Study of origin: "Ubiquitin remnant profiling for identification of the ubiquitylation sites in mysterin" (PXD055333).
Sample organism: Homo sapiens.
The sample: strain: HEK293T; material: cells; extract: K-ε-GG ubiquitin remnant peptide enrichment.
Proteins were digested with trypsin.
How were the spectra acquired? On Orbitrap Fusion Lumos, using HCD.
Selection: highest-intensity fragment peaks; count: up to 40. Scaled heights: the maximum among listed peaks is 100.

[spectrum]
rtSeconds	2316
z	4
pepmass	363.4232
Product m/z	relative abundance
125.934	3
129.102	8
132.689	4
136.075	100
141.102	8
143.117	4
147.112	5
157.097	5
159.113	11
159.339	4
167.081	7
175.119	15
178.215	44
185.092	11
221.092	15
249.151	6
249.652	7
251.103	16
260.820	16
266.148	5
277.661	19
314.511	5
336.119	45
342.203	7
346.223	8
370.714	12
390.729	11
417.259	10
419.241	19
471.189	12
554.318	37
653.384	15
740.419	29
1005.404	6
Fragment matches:
y1: 175.119
y2: 417.259
y3: 554.318
y3^2: 277.661
y4: 653.384
y5: 740.419
y5^2: 370.714
y6^2: 419.241
b2: 221.092
b3: 336.119
internal PS-CO: 157.097
internal PS-H2O: 167.081
internal PS: 185.092
imm. Y: 136.075
Candidate peptides: {"YGDYDPSVHK(gg)R": "confident"}
Calculated monoisotopic mass: 1449.6637 Da
Matched intensity: 64%
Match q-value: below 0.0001
Protein's organism: Homo sapiens
Order taken from the database: Y1-G2, Y4-D5